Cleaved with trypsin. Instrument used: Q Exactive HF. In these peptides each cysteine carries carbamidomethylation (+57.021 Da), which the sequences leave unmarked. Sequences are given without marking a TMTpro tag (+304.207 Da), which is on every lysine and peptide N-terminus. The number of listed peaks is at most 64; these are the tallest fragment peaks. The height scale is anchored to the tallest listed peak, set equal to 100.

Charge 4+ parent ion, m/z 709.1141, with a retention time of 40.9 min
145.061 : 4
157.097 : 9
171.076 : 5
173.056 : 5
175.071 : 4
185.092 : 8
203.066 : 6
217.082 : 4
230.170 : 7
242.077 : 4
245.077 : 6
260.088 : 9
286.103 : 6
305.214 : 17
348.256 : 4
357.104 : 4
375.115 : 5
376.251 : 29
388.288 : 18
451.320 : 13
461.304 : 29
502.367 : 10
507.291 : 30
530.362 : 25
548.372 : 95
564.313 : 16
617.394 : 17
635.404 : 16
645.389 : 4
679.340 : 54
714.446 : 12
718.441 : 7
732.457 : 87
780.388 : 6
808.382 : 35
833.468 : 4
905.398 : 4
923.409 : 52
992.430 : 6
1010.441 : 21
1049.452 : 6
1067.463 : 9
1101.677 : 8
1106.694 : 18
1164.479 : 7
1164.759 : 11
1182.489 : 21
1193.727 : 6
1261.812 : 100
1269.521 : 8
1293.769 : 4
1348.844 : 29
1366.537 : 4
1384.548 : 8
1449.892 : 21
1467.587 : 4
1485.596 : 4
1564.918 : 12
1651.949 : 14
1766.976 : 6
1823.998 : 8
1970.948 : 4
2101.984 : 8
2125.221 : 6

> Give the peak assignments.
* 145.06 = int. SG
* 157.10 = int. SP-CO
* 173.06 = int. GD
* 175.07 = int. DS-CO
* 185.09 = int. SP
* 203.07 = int. DS
* 217.08 = int. DT
* 242.08 = int. DSG-H2O
* 245.08 = int. DE
* 260.09 = int. DSG
* 305.21 = whole tag
* 348.26 = a1+
* 375.12 = int. DSGD
* 376.25 = b1+
* 451.32 = y1+
* 507.29 = b2+
* 530.36 = y2-H2O+
* 548.37 = y2+
* 564.31 = b3+
* 617.39 = y3-H2O+
* 635.40 = y3+
* 679.34 = b4+
* 714.45 = y4-H2O+
* 718.44 = int. TSPK
* 732.46 = y4+
* 780.39 = a5+
* 808.38 = b5+
* 905.40 = b6-H2O+
* 923.41 = b6+
* 992.43 = b7-H2O+
* 1010.44 = b7+
* 1049.45 = b8-H2O+
* 1067.46 = b8+
* 1164.48 = b9-H2O+
* 1164.76 = y5+
* 1182.49 = b9+
* 1261.81 = y6+
* 1269.52 = b10+
* 1348.84 = y7+
* 1366.54 = b11-H2O+
* 1384.55 = b11+
* 1449.89 = y8+
* 1467.59 = b12-H2O+
* 1485.60 = b12+
* 1564.92 = y9+
* 1651.95 = y10+
* 1766.98 = y11+
* 1824.00 = y12+
* 2101.98 = b15+

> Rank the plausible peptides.
AMGDEDSGDSDTSPKPSPK
ID confidence: high, 99%
Not ruled out: none

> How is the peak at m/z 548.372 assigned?
It is y2+ at m/z 548.372: the last 2 residues (PK), charge 1+.